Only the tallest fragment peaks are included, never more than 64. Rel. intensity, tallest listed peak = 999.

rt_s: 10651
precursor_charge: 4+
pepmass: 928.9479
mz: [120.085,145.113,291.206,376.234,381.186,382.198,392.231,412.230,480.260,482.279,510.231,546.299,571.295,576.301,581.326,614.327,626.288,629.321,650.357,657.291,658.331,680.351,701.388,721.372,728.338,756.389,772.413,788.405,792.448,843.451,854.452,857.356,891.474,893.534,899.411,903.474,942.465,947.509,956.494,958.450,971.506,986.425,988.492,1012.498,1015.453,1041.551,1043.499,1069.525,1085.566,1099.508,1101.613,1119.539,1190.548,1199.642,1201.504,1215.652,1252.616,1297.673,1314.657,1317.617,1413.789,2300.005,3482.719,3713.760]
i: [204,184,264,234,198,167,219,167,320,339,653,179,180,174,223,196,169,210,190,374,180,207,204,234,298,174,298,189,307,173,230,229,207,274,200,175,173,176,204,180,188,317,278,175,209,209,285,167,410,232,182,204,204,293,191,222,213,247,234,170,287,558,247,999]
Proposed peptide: [iTRAQ4plex]-SYDFAEEIWRDTNQEGVDVVLNSLSGEAIRR, 60%
Measured neutral mass: 3711.762 Da
Peak identities: b3 (510.231), b4 (657.291), b5 (728.338), y18^2 (971.506), b7 (986.425), y10-NH3 (1085.566), b8 (1099.508), b18 (2300.005)

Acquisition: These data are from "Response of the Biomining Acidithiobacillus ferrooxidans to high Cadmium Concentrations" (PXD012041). The biological source of the sample is Acidithiobacillus ferrooxidans ATCC 53993. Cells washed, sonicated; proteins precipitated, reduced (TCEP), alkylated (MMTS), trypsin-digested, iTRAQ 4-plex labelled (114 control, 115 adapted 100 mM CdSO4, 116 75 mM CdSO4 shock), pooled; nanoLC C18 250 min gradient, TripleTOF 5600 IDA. Experimental condition: strain: ATCC 53993; material: cells; itraq mix: control (114), adapted to 100 mM CdSO4 (115), 60 min shock in 75 mM CdSO4 (116). Digestion: trypsin. Data acquired on TripleTOF 5600.